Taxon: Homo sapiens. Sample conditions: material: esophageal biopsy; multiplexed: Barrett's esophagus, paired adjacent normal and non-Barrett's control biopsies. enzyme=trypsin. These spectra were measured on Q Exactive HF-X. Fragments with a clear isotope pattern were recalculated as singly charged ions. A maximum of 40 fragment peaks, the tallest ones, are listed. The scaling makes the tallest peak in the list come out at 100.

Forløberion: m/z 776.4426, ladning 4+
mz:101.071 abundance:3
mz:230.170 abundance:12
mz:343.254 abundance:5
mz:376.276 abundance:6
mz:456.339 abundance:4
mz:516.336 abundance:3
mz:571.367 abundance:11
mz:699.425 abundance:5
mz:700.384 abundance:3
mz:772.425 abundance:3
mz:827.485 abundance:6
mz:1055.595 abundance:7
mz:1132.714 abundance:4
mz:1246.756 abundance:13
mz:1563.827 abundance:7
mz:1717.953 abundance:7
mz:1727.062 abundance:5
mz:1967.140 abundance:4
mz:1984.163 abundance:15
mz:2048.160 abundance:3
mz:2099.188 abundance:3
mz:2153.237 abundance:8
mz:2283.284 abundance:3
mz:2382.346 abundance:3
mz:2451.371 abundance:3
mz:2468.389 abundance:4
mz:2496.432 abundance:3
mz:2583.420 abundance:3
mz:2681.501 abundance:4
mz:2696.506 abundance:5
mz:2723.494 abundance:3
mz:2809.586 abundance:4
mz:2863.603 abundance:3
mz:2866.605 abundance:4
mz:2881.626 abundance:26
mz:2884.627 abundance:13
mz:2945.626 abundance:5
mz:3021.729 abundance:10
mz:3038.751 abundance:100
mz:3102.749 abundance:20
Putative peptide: (tmt)-LLDQQLDQELVK(tmt)RDEQLGM(ox)K(tmt) (0.90)
Molecular formula: C126[13C]12H235N32[15N]3O42S; Mass error: +1.6 ppm; Bonds covered: 8 of 19; Protein: Involucrin (IVL, P07476); Protein positions: 129-148; Protein's organism: Homo sapiens; Measured neutral mass: 3101.741 Da; Order not fixed by the main ion series: L6-D7, Q8-D14, E15-M19
Explained peaks:
m/z 101.071: imm(Q)
m/z 230.170: intact tag
m/z 343.254: b1+
m/z 376.276: y1+
m/z 456.339: b2+
m/z 516.336: y3-CH4SO+
m/z 571.367: b3+
m/z 699.425: b4+
m/z 827.485: b5+
m/z 1055.595: b7+
m/z 1727.062: y11-CH4SO+
m/z 1984.163: y13-CH4SO+
m/z 2048.160: y13+
m/z 2099.188: y14-CH4SO+
m/z 2153.237: b14+
m/z 2468.389: y17-CH4SO+
m/z 2583.420: y18-CH4SO+
m/z 2696.506: y19-CH4SO+
m/z 3102.749: prec+